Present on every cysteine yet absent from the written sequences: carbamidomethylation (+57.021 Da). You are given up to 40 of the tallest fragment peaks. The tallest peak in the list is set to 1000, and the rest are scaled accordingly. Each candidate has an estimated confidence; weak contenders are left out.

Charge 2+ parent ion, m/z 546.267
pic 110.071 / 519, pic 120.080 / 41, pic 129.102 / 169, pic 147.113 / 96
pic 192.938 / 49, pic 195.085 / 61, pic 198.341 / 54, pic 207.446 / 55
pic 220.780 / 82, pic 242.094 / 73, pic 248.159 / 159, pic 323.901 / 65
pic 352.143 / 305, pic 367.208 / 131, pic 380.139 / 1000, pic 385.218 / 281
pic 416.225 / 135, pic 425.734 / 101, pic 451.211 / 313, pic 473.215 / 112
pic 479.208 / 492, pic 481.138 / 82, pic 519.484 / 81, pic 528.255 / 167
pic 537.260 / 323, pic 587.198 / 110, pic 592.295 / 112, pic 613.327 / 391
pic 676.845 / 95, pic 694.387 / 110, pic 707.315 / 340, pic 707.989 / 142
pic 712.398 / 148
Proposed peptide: [-17.0265]-QMHVIDHTK (99%)
Monoisotopic mass: 1090.5230 Da; Species: Homo sapiens; Measured neutral mass: 1090.519 Da; Order taken from the database: Q1-H3
Marked peaks:
y1 147.113
y2 248.159
y3 385.218
y5 613.327
y6 712.398
b3 380.139
b4 479.208
b5 592.295
b6 707.315
b8++ 473.215
y1-H2O 129.102
y3-H2O 367.208
y6-H2O 694.387
y7-H2O++ 416.225
a3 352.143
a4 451.211
p-H2O++ 537.260
imm(H) 110.071

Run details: The material is from Homo sapiens. MS2 fragmentation method: HCD.